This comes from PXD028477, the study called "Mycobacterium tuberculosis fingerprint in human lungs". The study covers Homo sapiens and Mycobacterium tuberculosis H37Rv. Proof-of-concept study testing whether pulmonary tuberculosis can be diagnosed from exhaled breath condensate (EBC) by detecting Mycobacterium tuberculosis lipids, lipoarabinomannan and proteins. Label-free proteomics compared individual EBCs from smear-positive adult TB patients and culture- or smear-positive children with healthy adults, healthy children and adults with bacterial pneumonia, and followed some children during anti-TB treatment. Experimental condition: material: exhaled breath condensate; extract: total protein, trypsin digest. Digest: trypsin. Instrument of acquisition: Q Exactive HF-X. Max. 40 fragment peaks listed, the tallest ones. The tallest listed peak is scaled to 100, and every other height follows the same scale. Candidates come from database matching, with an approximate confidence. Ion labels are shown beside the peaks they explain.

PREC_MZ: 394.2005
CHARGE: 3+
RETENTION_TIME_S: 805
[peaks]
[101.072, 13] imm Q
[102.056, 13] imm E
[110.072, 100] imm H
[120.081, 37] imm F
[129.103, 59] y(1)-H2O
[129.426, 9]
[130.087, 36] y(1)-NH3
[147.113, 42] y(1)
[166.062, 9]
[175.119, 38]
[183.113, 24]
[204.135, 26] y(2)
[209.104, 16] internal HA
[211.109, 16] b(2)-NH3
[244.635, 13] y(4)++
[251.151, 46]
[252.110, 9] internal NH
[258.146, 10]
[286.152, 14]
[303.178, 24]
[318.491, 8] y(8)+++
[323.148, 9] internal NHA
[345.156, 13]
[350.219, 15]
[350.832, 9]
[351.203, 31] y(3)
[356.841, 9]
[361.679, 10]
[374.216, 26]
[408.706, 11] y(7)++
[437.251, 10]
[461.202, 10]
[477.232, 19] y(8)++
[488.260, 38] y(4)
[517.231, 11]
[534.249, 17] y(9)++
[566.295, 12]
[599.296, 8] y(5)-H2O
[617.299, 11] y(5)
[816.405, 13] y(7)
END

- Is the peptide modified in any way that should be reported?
  No modifications to list.

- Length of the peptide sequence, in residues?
  Residues: 10.

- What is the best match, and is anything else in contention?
  LNHAQEHFGK
Estimated confidence: almost certain, 99%